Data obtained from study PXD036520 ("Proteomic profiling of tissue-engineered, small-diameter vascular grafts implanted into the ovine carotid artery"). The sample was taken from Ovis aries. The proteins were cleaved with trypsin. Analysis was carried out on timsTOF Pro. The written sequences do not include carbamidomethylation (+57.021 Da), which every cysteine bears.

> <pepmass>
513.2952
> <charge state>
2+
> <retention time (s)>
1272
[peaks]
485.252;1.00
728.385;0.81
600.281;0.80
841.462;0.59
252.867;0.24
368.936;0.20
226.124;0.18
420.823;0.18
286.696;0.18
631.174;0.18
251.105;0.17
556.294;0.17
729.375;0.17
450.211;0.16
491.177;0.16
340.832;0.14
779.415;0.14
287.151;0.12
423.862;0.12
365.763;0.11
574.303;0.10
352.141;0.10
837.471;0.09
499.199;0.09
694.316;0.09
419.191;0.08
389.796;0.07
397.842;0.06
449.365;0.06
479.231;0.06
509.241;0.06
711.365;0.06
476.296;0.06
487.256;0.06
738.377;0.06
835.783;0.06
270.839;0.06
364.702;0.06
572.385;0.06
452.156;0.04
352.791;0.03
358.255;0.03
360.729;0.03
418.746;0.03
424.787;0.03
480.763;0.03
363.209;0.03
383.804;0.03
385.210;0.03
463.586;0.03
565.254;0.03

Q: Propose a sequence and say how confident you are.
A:
#1 AIIKDYFR, 0.90

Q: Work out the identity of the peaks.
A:
  485.252 y3
  600.281 y4
  728.385 y5
  841.462 y6

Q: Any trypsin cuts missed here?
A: 1 in total, after K4.

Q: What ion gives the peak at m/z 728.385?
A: m/z 728.385 is y5: the last 5 residues (KDYFR), charge 1+.

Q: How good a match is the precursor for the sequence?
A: The deviation from the calculated m/z of 513.2926 is +5.1 ppm.

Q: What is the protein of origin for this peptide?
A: Glycine amidinotransferase (GATM, A0AC11BAQ5), residues 198 to 205; the same sequence is also encoded elsewhere (other genes: 1).